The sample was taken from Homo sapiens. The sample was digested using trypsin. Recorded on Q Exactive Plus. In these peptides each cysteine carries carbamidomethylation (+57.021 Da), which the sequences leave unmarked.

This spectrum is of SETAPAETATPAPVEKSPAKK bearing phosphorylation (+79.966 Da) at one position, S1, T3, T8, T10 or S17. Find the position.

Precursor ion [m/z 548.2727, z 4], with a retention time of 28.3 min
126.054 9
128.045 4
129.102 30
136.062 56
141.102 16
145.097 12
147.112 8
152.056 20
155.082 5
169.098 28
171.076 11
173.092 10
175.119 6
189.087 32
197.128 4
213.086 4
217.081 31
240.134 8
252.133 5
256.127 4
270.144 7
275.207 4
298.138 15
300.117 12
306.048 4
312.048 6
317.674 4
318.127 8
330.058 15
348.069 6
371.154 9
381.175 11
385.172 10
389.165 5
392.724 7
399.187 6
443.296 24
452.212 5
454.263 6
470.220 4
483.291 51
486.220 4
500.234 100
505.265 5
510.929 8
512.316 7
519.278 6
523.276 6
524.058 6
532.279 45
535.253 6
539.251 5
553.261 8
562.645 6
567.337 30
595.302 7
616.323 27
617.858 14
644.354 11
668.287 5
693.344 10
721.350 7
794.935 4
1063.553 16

Evidence: y9++ at 532.279, y11++ at 616.323 and y9+ at 1063.553. Fits S17. Does not fit T10. Compatible with y9++ at 532.279, y11++ at 616.323 and y9+ at 1063.553: S17. Not compatible: T8. Modification at S17 explains y9++ at 532.279, y11++ at 616.323 and y9+ at 1063.553; modification at T3 does not. The site is S17, that is, SETAPAETATPAPVEKS(ph)PAKK.

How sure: high
Fragment assignments:
* 129.102 = y1-H2O+
* 147.112 = y1+
* 189.087 = a2+
* 217.081 = b2+
* 240.134 = APA internal
* 252.133 = TAP-H2O internal
* 270.144 = TAP internal
* 275.207 = y2+
* 298.138 = PAE internal
* 300.117 = b3-H2O+
* 318.127 = b3+
* 371.154 = b4-H2O+
* 389.165 = b4+
* 399.187 = ETAP internal
* 443.296 = y4+
* 454.263 = PVEK internal
* 470.220 = PAETA internal
* 483.291 = y9-H3PO4++
* 486.220 = b5+
* 512.316 = y5-H3PO4+
* 523.276 = y9-H2O++
* 532.279 = y9++
* 567.337 = y11-H3PO4++
* 616.323 = y11++
* 617.858 = y12-H3PO4++
* 668.287 = b7-H2O+
* 1063.553 = y9+